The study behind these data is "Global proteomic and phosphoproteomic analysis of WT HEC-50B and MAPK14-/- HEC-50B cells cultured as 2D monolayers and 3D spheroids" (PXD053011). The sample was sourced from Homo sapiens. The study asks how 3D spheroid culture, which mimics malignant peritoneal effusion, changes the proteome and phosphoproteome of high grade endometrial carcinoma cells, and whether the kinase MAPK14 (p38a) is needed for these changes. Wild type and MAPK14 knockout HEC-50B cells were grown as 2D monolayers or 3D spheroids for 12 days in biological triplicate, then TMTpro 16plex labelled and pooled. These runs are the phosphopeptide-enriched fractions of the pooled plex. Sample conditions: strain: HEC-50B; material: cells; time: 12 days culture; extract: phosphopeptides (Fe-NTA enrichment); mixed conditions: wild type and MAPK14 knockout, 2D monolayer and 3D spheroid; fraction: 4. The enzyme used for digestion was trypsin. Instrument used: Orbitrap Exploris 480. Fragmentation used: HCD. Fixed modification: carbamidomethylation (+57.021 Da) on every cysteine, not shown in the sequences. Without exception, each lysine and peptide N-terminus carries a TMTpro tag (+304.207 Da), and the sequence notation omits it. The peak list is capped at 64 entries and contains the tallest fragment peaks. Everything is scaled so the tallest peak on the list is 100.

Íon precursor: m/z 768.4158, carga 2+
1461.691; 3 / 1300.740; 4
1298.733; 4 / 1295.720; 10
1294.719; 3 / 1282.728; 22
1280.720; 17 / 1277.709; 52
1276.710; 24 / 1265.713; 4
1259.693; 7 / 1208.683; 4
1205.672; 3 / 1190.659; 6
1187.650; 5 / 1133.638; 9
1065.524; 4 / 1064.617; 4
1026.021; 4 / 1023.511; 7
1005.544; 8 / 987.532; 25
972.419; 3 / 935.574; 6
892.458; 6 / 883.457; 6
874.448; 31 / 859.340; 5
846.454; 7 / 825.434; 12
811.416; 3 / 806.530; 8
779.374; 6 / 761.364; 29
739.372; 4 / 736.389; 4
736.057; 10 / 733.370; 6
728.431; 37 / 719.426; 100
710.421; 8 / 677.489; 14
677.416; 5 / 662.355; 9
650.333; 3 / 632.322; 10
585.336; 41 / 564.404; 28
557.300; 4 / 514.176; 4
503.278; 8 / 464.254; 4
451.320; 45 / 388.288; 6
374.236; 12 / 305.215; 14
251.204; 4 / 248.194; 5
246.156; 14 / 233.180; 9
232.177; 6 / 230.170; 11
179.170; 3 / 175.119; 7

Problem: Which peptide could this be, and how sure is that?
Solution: S(ph)EEEIIK
Confidence: confident

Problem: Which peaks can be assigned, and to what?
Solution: {"451.320": "y(1) +K", "564.404": "y(2) +I", "677.489": "y(3) +I", "806.530": "y(4) +E", "935.574": "y(5) +E", "1064.617": "y(6) +E", "859.340": "b(4)", "972.419": "b(5) +I", "503.278": "b(2)-H3PO4", "632.322": "b(3)-H3PO4", "761.364": "b(4)-H3PO4", "874.448": "b(5)-H3PO4", "987.532": "b(6)-H3PO4", "719.426": "p-H3PO4²⁺", "305.215": "tag ion"}

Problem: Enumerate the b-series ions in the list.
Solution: b4 and b5.

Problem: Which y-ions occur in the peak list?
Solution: y1, y2, y3, y4, y5 and y6.